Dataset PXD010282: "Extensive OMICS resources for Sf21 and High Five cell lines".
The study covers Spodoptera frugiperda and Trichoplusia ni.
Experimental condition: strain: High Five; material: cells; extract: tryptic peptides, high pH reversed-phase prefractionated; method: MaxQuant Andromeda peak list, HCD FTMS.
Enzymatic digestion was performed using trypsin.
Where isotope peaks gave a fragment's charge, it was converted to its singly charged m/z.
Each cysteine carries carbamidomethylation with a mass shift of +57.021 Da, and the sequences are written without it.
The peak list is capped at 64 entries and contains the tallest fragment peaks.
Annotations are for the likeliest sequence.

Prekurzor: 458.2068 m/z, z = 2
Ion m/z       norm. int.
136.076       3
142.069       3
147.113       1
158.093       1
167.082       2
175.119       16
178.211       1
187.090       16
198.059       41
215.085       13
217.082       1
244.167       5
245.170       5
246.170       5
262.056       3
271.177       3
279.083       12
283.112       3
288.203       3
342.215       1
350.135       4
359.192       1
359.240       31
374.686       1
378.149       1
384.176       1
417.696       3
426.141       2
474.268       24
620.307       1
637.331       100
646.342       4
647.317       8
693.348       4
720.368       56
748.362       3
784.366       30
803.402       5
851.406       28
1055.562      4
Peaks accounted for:
y1 +R: 175.119
y2 +L: 288.203
y3 +A: 359.240
y4 +D: 474.268
y5 +Y: 637.331
y6 +M(ox): 784.366
b2 +MM(ox): 279.083
y1-17: 158.093
y2-17: 271.177
y3-17: 342.215
y5-17: 620.307
y6-64: 720.368
y6-17(2+): 384.176
b2-64: 215.085
b3-64: 378.149
internal-YDA: 350.135
immonium Y: 136.076
ID: MM(ox)YDALR
ID confidence: very strong, 98%
Modifications: oxidation on M2; Monoisotopic mass: 914.3990 Da; Error: +0.0 ppm; Matched intensity: 67%; Bonds covered: 6 of 6; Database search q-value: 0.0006; Neutral mass: 914.399 Da; Stretches of unproven order: none